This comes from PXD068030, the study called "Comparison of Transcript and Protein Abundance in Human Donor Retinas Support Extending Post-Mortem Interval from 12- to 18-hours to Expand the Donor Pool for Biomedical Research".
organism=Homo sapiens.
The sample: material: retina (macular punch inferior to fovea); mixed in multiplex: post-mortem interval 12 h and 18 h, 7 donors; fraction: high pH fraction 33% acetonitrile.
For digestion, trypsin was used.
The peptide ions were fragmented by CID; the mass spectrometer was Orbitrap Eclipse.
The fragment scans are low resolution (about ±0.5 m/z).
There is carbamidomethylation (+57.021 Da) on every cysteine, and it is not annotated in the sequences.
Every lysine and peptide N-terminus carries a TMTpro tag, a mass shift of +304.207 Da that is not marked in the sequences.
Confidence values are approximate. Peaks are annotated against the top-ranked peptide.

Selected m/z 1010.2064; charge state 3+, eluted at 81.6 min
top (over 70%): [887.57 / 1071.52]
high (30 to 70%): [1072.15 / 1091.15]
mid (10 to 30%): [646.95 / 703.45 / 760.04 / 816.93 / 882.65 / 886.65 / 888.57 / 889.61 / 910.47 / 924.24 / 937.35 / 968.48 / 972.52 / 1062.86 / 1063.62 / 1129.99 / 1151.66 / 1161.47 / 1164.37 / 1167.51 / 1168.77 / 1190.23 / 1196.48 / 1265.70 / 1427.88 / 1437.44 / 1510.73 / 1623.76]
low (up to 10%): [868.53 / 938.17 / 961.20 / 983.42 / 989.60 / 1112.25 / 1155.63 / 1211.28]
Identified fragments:
  1265.70 y12
  1510.73 y14 +NM
  1623.76 y15 +I
  937.35 y17²⁺ +HL
  1071.52 y20²⁺ +PGN
  887.57 b5
  1155.63 b8 +PGN
  646.95 b9²⁺ +H
  703.45 b10²⁺ +L
  760.04 b11²⁺ +I
  816.93 b12²⁺ +N
  882.65 b13²⁺ +M
  1427.88 b24²⁺
  972.52 y9-H2O
  924.24 b14-H2O²⁺
  1112.25 b18-H2O²⁺
  1168.77 b19-H2O²⁺
  888.57 b5 iso1
Peptide: LLLQDPGNHLINMTSSTTLNLSADR - 90%
Elemental formula: C123[13C]7H219N35[15N]2O43S; Source protein: Ubiquitin conjugation factor E4 A (UBE4A, Q14139); Protein positions: 142-166; Order not shown by the fragments: L1-D5, P6-N8, T14-D24